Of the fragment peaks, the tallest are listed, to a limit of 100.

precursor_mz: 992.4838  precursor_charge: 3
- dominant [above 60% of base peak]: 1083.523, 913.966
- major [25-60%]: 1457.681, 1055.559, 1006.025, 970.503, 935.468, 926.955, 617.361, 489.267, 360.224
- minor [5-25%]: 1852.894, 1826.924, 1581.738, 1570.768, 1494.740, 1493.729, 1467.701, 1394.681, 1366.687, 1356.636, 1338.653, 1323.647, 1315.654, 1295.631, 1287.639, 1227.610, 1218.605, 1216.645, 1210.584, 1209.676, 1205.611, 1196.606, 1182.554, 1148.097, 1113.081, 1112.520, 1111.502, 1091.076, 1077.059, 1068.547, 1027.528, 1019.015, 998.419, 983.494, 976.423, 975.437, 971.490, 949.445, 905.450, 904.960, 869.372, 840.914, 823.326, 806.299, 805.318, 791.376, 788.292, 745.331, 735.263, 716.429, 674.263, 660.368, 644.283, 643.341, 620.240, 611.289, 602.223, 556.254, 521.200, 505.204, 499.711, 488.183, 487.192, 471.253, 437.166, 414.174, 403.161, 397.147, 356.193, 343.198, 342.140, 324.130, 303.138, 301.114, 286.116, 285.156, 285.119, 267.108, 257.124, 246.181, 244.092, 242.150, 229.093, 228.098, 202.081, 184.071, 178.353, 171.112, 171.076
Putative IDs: not identified

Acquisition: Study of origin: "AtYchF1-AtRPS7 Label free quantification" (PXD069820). Species sampled: Arabidopsis thaliana. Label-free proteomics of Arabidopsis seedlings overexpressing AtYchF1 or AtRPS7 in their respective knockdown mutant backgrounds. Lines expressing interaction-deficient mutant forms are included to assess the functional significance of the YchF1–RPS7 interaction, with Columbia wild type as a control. Recorded for this sample: material: whole seedlings; time: 11 days old. The peptides come from proteins digested with trypsin. Data were collected with HCD fragmentation on Orbitrap Fusion Lumos.